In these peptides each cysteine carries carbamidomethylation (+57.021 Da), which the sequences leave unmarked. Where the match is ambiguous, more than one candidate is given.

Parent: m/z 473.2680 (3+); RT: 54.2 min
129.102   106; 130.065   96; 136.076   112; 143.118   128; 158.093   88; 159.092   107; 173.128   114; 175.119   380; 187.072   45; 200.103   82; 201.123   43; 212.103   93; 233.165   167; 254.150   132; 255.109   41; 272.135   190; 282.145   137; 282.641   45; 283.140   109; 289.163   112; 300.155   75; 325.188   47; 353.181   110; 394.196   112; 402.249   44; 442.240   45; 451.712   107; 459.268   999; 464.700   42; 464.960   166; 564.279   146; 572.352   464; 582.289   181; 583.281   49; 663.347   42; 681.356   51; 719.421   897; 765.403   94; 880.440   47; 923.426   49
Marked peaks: {"y1": 175.12, "y2": 289.16, "y3": 402.25, "y4": 459.27, "y5": 572.35, "y6": 719.42, "b2": 187.07, "b3": 300.16, "y1-NH3": 158.09, "y2-NH3": 272.14, "y4-NH3": 442.24, "b3-H2O": 282.15, "b4-H2O": 353.18, "b6-H2O": 582.29, "b7-H2O": 681.36, "int(TV-CO)": 173.13, "int(AQ)": 200.10, "int(TV)": 201.12}
Best hit: EGIAQTVFLGLNR
Match confidence: almost certain
Lower-ranked matches: -
Modified residues: none | Chemical formula: C63H104N18O19 | Share of listed intensity explained: 67% | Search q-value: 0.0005 | Organism: Homo sapiens | Neutral mass: 1416.782 Da

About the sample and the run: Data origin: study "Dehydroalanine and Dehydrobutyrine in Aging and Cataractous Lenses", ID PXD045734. Organism: Homo sapiens. Recorded for this sample: material: lens fiber cells; extract: urea-insoluble fraction; lens region: cortex. Digestion of the proteins employed trypsin. Note that the data were acquired on Q Exactive with HCD fragmentation.